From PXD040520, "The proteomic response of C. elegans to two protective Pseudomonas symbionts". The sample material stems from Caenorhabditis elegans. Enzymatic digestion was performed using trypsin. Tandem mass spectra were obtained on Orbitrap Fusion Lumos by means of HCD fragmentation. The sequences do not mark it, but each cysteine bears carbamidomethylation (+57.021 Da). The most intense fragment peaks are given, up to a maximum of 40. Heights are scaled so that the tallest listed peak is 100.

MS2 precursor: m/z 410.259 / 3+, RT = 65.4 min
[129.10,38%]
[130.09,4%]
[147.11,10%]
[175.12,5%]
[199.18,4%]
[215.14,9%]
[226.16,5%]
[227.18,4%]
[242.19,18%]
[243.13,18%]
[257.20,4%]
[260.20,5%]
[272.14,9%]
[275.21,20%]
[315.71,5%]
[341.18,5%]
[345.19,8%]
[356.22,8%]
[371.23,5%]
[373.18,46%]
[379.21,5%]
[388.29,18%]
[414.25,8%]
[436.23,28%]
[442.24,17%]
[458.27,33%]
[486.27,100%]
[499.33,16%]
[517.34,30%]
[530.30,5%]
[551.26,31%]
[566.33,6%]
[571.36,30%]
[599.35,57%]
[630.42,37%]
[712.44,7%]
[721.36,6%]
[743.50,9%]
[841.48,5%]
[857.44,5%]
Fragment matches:
129.10 y1-H2O
130.09 y1-NH3
147.11 y1
199.18 int. LL-CO
215.14 int. EL-CO
227.18 int. LL
242.19 y2-H2O
243.13 int. EL
260.20 y2
315.71 y5++
371.23 y3-H2O
458.27 a4
486.27 b4
499.33 y4-H2O
517.34 y4
571.36 a5
599.35 b5
630.42 y5
712.44 b6
743.50 y6
Candidate: SELRLLKELK
Confidence: 65%
Runners-up: SERLLLKELK (30%)
Observed mass: 1227.755 Da